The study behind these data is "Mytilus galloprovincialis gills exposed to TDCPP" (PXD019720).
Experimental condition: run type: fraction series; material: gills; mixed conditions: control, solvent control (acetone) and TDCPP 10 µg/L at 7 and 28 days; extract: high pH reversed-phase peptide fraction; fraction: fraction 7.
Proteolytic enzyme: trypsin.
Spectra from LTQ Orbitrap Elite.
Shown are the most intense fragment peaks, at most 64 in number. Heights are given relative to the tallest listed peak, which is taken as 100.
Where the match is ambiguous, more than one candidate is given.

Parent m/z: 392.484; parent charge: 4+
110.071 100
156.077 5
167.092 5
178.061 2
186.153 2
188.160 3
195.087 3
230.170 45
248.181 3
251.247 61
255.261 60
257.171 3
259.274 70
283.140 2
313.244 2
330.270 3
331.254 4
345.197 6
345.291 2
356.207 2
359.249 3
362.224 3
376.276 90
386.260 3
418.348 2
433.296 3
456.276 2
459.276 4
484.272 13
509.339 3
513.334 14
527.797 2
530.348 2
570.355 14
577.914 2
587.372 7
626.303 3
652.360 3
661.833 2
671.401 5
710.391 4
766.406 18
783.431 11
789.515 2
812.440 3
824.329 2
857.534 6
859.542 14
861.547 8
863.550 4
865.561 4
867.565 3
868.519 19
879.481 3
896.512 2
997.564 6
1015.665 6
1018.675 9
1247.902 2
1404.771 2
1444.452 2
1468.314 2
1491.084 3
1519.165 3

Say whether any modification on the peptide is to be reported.
The answer is yes: a TMT 6/10/11-plex tag on the N-terminus and a TMT 6/10/11-plex tag on K11.

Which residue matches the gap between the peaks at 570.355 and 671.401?
Observed difference: 101.046. Matching residue: threonine (T). Residue mass: 101.048.

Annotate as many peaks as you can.
y1 (376.276), y2 (513.334), y2^2 (257.171), y3 (570.355), y4 (671.401), b1 (345.197), b6 (783.431), b7 (896.512), b8 (997.564), b9^2 (527.797), y1-NH3 (359.249), b2-NH3 (484.272), b4-NH3 (652.360), b6-NH3 (766.406), b7-NH3 (879.481), a7 (868.519), int GH-CO (167.092), int GH (195.087), int PAGG (283.140), imm. H (110.071), tag ion (230.170)

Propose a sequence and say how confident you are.
* [TMT6plex]-DRPAGGITGHK[TMT6plex] - 99%